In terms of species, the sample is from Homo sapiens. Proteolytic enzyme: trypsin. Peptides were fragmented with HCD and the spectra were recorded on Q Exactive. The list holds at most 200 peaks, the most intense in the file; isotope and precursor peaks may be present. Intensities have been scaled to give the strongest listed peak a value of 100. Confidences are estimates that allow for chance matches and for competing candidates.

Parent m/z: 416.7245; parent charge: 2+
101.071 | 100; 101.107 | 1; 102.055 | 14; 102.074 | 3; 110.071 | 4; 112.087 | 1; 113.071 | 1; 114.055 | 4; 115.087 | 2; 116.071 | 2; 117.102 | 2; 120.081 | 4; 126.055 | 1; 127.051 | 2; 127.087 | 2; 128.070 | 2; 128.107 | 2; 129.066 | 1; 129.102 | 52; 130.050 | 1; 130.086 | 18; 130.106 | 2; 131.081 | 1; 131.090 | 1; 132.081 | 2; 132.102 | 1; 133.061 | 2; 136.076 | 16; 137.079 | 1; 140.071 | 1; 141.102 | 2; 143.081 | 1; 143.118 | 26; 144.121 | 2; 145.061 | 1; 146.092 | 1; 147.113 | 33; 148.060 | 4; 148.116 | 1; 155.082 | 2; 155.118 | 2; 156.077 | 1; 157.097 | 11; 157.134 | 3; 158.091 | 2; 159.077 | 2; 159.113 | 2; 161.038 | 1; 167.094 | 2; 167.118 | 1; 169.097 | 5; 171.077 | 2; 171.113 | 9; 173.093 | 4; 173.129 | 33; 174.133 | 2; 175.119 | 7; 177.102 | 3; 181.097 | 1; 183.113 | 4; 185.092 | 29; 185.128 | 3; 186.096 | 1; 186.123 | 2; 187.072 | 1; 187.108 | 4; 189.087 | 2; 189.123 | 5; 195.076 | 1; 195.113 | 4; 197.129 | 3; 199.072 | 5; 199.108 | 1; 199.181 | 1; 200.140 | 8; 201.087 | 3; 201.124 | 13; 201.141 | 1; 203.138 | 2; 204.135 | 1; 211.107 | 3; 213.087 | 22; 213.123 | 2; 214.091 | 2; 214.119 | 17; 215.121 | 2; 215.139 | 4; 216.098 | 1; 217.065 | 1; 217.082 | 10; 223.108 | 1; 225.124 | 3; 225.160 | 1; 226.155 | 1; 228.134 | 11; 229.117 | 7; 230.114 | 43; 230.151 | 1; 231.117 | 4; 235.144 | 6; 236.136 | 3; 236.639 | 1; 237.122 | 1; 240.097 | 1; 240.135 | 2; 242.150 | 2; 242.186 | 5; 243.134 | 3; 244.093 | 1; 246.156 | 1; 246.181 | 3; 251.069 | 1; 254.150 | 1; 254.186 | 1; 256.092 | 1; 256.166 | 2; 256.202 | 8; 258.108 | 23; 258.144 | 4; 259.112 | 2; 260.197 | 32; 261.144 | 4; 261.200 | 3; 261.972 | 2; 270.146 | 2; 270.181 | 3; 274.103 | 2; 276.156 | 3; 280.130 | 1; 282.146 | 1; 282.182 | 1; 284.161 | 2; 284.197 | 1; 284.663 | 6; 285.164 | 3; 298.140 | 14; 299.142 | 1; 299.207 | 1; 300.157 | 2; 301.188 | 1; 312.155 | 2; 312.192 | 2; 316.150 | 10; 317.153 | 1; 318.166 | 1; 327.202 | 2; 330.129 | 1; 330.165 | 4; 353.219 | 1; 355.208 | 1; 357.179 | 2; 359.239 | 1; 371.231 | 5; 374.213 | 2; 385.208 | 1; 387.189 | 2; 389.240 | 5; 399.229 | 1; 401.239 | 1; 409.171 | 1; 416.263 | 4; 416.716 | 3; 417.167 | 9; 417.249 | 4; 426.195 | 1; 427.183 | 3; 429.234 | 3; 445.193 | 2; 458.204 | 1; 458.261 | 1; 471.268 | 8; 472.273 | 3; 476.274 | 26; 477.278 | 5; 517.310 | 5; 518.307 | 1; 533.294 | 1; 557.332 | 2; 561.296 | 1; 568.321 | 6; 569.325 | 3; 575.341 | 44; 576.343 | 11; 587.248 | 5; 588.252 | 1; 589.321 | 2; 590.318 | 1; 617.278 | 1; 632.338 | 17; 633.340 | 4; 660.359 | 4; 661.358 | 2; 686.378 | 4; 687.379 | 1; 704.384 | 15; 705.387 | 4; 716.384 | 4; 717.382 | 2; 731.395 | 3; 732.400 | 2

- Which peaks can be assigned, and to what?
  147.11: y1 +K, 260.20: y2 +L, 389.24: y3 +E, 476.27: y4 +S, 575.34: y5 +V, 704.38: y6 +E, 129.07: b1 +[Carbamidomethyl]-A, 258.11: b2 +E, 357.18: b3 +V, 129.10: y1-H2O, 130.09: y1-NH3, 242.19: y2-H2O, 371.23: y3-H2O, 458.26: y4-H2O, 557.33: y5-H2O, 686.38: y6-H2O, 240.10: b2-H2O, 426.20: b4-H2O, 101.07: a1, 230.11: a2, 298.14: int EVS-H2O, 312.16: int SEL-H2O, 316.15: int EVS, 330.17: int SEL, 429.23: int VSEL, 445.19: int EVSE, 101.11: imm(K), 102.06: imm(E), 102.07: a1 13C, 130.11: y1-H2O 13C, 131.09: y1-NH3 13C, 148.12: y1 13C, 231.12: a2 13C, 259.11: b2 13C, 261.20: y2 13C, 299.14: int EVS-H2O 13C, 317.15: int EVS 13C, 477.28: y4 13C, 576.34: y5 13C, 687.38: y6-H2O 13C, 705.39: y6 13C

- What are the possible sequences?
  [Carbamidomethyl]-AEVSELK
Confidence in the match: 0.85
Not ruled out: none in contention

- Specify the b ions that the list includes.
  b1, b2 and b3.

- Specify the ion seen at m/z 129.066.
  What appears at m/z 129.066 is b1, namely the first residue (A), charge 1+.

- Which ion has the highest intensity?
  The signal at m/z 101.071 corresponds to a1, namely the first residue (A), charge 1+, minus CO.